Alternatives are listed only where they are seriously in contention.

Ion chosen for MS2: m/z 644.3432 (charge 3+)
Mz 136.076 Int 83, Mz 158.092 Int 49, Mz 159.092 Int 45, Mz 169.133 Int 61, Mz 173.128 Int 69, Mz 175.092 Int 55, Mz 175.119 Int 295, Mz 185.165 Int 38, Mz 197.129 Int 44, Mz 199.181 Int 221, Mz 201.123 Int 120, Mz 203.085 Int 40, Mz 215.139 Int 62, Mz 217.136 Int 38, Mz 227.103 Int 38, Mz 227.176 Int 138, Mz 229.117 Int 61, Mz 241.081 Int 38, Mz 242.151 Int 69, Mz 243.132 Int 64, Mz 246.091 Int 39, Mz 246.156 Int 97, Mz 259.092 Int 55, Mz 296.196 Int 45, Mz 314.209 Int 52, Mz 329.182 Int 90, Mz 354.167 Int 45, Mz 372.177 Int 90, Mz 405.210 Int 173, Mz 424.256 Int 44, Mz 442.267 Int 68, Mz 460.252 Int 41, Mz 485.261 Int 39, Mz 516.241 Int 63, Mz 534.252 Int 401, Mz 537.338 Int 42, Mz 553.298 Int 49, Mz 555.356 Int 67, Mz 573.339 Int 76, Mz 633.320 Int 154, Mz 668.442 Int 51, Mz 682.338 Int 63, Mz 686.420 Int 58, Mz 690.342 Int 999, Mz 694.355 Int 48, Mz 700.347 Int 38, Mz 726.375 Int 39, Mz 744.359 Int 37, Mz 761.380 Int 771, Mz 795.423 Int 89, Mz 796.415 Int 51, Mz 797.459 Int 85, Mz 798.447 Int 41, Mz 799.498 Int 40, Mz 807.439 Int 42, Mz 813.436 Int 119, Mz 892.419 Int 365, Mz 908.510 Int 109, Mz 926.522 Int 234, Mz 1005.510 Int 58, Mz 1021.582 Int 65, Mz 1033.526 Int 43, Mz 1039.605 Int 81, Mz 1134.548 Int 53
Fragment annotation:
y(1) +R: 175.12
y(3) +TE: 405.21
y(4) +E: 534.25
y(5) +V: 633.32
y(6) +G: 690.34
y(7) +A: 761.38
y(8) +M: 892.42
y(9) +L: 1005.51
y(10) +E: 1134.55
b(2) +LL: 227.18
b(3) +S: 314.21
b(5) +LQ: 555.36
b(8) +LEE: 926.52
b(9) +L: 1039.61
y(1)-NH3: 158.09
y(4)-H2O: 516.24
y(7)-NH3: 744.36
b(3)-H2O: 296.20
b(5)-H2O: 537.34
b(8)-H2O: 908.51
a(2): 199.18
int. LS-CO: 173.13
int. LS: 201.12
int. MA: 203.09
int. LE-CO: 215.14
int. VE: 229.12
int. EE-H2O: 241.08
int. LQ: 242.15
int. LE: 243.13
int. EE: 259.09
int. SLQ: 329.18
int. LEE-H2O: 354.17
int. LEE: 372.18
int. LSLQ: 442.27
int. LEEL: 485.26
Candidate sequences:
  LLSLQLEELMAGVETER - 95%
Chemical formula: C83H143N21O29S | Share of listed intensity explained: 77% | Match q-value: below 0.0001 | Source protein: DNA integrity scanning protein DisA (disA, Q0RBN2) | Taxon: Frankia alni | Precursor neutral mass: 1930.008 Da | Order taken from the database: L4-Q5, L6-E7, T15-E16

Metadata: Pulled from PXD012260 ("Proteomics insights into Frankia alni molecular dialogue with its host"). Material from Frankia alni ACN14a was analysed. Sample conditions: strain: ACN14a. Protein digestion was performed with trypsin. Instrument | Q Exactive.